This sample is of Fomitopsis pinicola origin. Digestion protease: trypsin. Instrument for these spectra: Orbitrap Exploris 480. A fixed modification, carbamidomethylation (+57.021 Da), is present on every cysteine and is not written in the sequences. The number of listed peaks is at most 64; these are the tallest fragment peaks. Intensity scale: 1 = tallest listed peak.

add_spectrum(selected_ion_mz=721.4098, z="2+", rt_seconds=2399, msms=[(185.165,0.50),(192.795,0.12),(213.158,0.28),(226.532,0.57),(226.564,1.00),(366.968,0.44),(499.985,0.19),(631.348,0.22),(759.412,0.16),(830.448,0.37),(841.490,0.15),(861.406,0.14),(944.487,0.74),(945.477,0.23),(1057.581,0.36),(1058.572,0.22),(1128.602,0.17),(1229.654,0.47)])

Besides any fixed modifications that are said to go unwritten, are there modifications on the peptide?
Negative.

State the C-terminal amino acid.
It is arginine (R).

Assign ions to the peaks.
- y6, 631.348
- y7 +Q, 759.412
- y8 +A, 830.448
- y9 +N, 944.487
- y10 +L, 1057.581
- y11 +A, 1128.602
- y12 +T, 1229.654
- b2 +IV, 213.158
- a2, 185.165

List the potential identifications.
IVTALNAQQATGVR 99%

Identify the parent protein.
Myosin 5 (FOMPIDRAFT_100965, S8DW45, Fomitopsis schrenkii), residues 406 to 419.

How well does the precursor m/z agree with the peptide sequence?
From the calculated m/z, 721.4097, an error of +0.1 ppm follows.